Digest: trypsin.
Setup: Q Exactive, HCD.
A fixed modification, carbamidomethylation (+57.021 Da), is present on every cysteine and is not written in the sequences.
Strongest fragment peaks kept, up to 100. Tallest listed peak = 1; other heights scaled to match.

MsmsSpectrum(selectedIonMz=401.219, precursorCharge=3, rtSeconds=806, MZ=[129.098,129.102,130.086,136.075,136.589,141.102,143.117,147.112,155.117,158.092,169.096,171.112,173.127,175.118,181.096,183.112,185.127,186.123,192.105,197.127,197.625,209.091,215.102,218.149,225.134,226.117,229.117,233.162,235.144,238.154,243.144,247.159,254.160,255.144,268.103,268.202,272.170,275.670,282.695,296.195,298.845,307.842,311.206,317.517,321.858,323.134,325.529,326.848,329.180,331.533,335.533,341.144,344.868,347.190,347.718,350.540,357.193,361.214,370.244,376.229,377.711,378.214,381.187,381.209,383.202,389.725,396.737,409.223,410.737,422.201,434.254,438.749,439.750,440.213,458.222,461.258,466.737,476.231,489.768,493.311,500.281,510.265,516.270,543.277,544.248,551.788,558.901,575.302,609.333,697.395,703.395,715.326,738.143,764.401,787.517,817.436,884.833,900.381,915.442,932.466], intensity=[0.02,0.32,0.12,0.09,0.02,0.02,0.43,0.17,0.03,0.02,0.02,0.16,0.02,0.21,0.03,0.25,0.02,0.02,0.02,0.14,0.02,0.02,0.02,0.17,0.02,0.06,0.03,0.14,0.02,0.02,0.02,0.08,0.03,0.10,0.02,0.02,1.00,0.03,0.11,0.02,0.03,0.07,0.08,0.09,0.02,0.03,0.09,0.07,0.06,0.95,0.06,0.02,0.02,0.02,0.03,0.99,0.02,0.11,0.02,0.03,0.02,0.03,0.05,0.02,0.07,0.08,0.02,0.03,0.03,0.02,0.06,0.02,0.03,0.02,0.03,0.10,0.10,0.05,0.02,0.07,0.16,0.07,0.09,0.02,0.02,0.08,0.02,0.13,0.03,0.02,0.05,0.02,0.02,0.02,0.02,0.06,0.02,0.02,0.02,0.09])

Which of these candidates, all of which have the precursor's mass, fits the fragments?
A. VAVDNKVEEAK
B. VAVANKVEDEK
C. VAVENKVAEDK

A (VAVDNKVEEAK). Match counts for b and y ions: 13 for A, 6 for B and 6 for C.

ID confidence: 0.99
Assigned peaks:
129.102,y1-18
130.086,y1-17
143.117,a2
147.112,y1
171.112,b2
218.149,y2
329.180,y3-18
347.190,y3
409.223,y7^2+
458.222,y4-18
466.737,y8^2+
476.231,y4
516.270,y9^2+
543.277,y10-17^2+
551.788,y10^2+
575.302,y5
609.333,b6-18
703.395,y6
817.436,y7
915.442,y8-17
932.466,y8